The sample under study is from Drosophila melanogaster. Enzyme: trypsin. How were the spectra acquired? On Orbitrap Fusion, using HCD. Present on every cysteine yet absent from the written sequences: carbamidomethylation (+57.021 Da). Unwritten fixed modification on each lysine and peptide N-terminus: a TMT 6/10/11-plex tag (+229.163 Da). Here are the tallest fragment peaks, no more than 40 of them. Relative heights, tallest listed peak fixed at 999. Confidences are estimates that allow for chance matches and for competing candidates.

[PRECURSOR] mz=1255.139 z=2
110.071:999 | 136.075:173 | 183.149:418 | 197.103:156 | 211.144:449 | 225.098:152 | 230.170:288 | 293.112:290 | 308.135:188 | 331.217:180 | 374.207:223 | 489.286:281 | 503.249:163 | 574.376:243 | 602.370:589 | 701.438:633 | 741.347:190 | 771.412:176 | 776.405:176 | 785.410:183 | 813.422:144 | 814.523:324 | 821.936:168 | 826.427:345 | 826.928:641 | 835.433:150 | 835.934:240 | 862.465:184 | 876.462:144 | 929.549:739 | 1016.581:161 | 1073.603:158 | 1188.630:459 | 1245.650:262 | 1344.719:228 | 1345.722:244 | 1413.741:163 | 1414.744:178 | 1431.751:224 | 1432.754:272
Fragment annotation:
110.07  immonium H
136.08  immonium Y
183.15  internal-PI-CO
197.10  internal-SH-CO
211.14  internal-PI
225.10  internal-SH
230.17  cleaved tag
293.11  internal-YE
331.22  b1
374.21  internal-PIY
489.29  b3
503.25  internal-PIYE
574.38  a4
602.37  b4
701.44  b5
741.35  y6
814.52  b6
826.43  b15-H2O++
826.93  b15-H2O++ M+1
835.43  b15++
835.93  b15++ M+1
929.55  b7
1016.58  b8
1073.60  b9
1188.63  b10
1245.65  b11
1344.72  b12
1345.72  b12 M+1
1413.74  b13-H2O
1414.74  b13-H2O M+1
1431.75  b13
1432.75  b13 M+1
Likeliest peptide: TTGIVLDSGDGVSHTVPIYEGY
Match probability: 99%
Theoretical neutral mass: 2508.2587 Da; Intensity explained: 88%; Cleavages seen: 14 of 21; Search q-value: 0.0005; Precursor neutral mass: 2508.263 Da